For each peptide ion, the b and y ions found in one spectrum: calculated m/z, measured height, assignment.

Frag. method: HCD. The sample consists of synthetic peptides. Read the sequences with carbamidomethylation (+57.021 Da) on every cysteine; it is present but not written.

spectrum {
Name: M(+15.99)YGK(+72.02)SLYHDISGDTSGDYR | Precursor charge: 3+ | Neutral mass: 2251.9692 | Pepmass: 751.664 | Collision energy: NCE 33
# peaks
175.119 14 [y1]
311.106 21 [b2]
338.182 100 [y2]
368.127 7 [b3]
453.209 3 [y3]
510.231 6 [y4]
568.244 3 [b4]
592.258 4 [b9(2+)]
597.263 13 [y5]
661.784 16 [y12(2+)]
698.310 29 [y6]
743.316 4 [y13(2+)]
813.337 7 [y7]
843.374 13 [y15(2+)]
870.359 24 [y8]
931.423 3 [b7]
943.432 6 [y16(2+)]
957.391 67 [y9]
958.404 24 [b17(2+)]
971.943 36 [y17(2+)]
1053.474 9 [y18(2+)]
1070.475 26 [y10]
1185.502 35 [y11]
1296.593 2 [b10]
1322.561 18 [y12]
1485.624 8 [y13]
}

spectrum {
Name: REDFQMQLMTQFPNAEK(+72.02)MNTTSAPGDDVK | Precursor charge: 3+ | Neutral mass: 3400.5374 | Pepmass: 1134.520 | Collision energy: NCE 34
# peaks
147.113 7 [y1]
246.181 11 [y2]
286.151 3 [b2]
338.656 2 [b5(2+)]
361.208 6 [y3]
401.178 14 [b3]
404.176 2 [b6(2+)]
468.206 6 [b7(2+)]
476.235 3 [y4]
524.748 9 [b8(2+)]
533.257 3 [y5]
548.246 5 [b4]
590.268 2 [b9(2+)]
630.309 100 [y6]
640.792 4 [b10(2+)]
676.305 19 [b5]
701.346 17 [y7]
778.355 3 [b12(2+)]
788.378 16 [y8]
807.345 13 [b6]
889.426 13 [y9]
935.404 34 [b7]
990.474 10 [y10]
997.462 3 [y18(2+)]
1048.488 37 [b8]
1104.517 20 [y11]
1179.529 22 [b9]
1235.557 17 [y12]
1280.576 8 [b10]
1408.635 19 [b11]
1435.673 7 [y13]
1555.703 21 [b12]
1558.704 5 [y27(2+)]
1564.716 4 [y14]
1635.753 2 [y15]
1846.849 8 [y17]
1966.879 2 [b16]
}

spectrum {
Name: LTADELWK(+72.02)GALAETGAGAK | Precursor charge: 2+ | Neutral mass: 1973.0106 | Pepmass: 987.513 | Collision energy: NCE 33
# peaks
147.113 28 [y1]
215.139 15 [b2]
218.150 4 [y2]
275.171 12 [y3]
286.176 2 [b3]
346.208 7 [y4]
401.203 12 [b4]
403.230 19 [y5]
504.278 32 [y6]
530.246 17 [b5]
633.320 19 [y7]
643.330 7 [b6]
671.356 4 [b12(2+)]
704.357 30 [y8]
817.441 18 [y9]
829.409 5 [b7]
888.479 14 [y10]
945.500 100 [y11]
1029.525 6 [b8]
1145.616 57 [y12]
1157.584 2 [b10]
1331.695 39 [y13]
1444.779 9 [y14]
1688.849 2 [y16]
}

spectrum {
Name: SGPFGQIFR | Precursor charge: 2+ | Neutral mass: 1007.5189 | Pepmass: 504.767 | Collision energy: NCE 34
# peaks
145.061 4 [b2]
175.119 10 [y1]
242.114 11 [b3]
322.187 9 [y2]
384.214 1 [y6(2+)]
389.182 1 [b4]
432.740 30 [y7(2+)]
435.271 11 [y3]
446.203 1 [b5]
461.251 2 [y8(2+)]
563.330 11 [y4]
574.262 1 [b6]
620.352 100 [y5]
767.420 83 [y6]
864.473 14 [y7]
921.494 2 [y8]
}

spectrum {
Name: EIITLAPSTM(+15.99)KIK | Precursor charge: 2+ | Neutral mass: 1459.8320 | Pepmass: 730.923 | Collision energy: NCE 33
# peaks
147.113 4 [y1]
243.134 34 [b2]
260.197 2 [y2]
356.218 3 [b3]
388.292 3 [y3]
410.733 8 [y7(2+)]
446.252 2 [y8(2+)]
457.266 1 [b4]
535.327 3 [y4]
636.375 3 [y5]
723.407 4 [y6]
738.440 3 [b7]
820.460 100 [y7]
891.497 47 [y8]
1004.581 19 [y9]
}

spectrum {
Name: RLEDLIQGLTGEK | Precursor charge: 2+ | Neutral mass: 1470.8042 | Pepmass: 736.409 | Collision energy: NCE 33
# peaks
147.113 100 [y1]
276.155 15 [y2]
333.177 35 [y3]
399.235 7 [b3]
434.225 63 [y4]
514.262 63 [b4]
547.309 13 [y5]
604.330 32 [y6]
627.346 29 [b5]
732.389 12 [y7]
740.430 60 [b6]
845.473 9 [y8]
868.489 35 [b7]
925.510 70 [b8]
958.557 18 [y9]
1038.594 39 [b9]
1139.642 30 [b10]
1196.663 22 [b11]
1325.706 33 [b12]
}

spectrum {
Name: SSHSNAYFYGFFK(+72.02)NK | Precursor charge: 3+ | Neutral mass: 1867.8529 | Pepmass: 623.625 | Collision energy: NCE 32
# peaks
147.113 20 [y1]
261.156 58 [y2]
292.625 1 [b6(2+)]
304.674 3 [y4(2+)]
374.156 5 [b7(2+)]
399.162 6 [b4]
447.691 2 [b8(2+)]
461.272 54 [y3]
488.250 2 [y7(2+)]
513.205 13 [b5]
529.222 2 [b9(2+)]
561.785 2 [y8(2+)]
584.242 59 [b6]
608.340 57 [y4]
631.267 6 [b11(2+)]
747.306 62 [b7]
755.409 26 [y5]
779.372 3 [y12(2+)]
804.859 2 [b13(2+)]
812.430 100 [y6]
847.902 1 [y13(2+)]
894.374 31 [b8]
975.493 61 [y7]
1057.437 5 [b9]
1114.459 6 [b10]
1122.562 10 [y8]
1285.625 1 [y9]
}

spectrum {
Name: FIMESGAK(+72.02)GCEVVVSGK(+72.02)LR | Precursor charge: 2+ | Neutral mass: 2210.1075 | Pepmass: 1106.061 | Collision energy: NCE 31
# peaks
175.119 31 [y1]
261.160 49 [b2]
288.203 15 [y2]
392.200 13 [b3]
488.319 7 [y3]
497.239 1 [b9(2+)]
521.243 11 [b4]
545.341 23 [y4]
632.373 100 [y5]
665.296 1 [b6]
731.441 47 [y6]
736.333 13 [b7]
790.378 1 [b14(2+)]
802.427 2 [y14(2+)]
830.509 30 [y7]
845.943 2 [y15(2+)]
929.578 17 [y8]
936.450 7 [b8]
993.471 4 [b9]
1019.005 2 [b18(2+)]
1058.620 14 [y9]
1275.673 12 [y11]
1381.613 1 [b12]
1603.847 2 [y14]
}

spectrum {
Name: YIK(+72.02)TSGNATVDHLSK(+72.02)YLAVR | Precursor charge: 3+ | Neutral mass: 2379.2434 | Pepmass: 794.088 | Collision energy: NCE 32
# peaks
175.119 44 [y1]
277.155 17 [b2]
333.179 1 [b5(2+)]
345.224 14 [y3]
458.309 11 [y4]
477.271 34 [b3]
554.288 2 [b10(2+)]
578.318 4 [b4]
579.835 9 [y9(2+)]
621.372 21 [y5]
665.350 2 [b5]
686.883 5 [y11(2+)]
772.925 5 [y13(2+)]
780.389 1 [b14(2+)]
821.488 2 [y6]
829.947 9 [y14(2+)]
836.415 1 [b7]
858.457 16 [y15(2+)]
880.447 4 [b15(2+)]
901.973 50 [y16(2+)]
908.520 27 [y7]
952.497 100 [y17(2+)]
1008.500 1 [b9]
1021.604 14 [y8]
1052.555 65 [y18(2+)]
1054.039 8 [b18(2+)]
1103.573 2 [b19(2+)]
1109.097 3 [y19(2+)]
1158.663 10 [y9]
1273.690 27 [y10]
1359.654 2 [b12]
1372.758 8 [y11]
1473.806 5 [y12]
1544.843 1 [y13]
}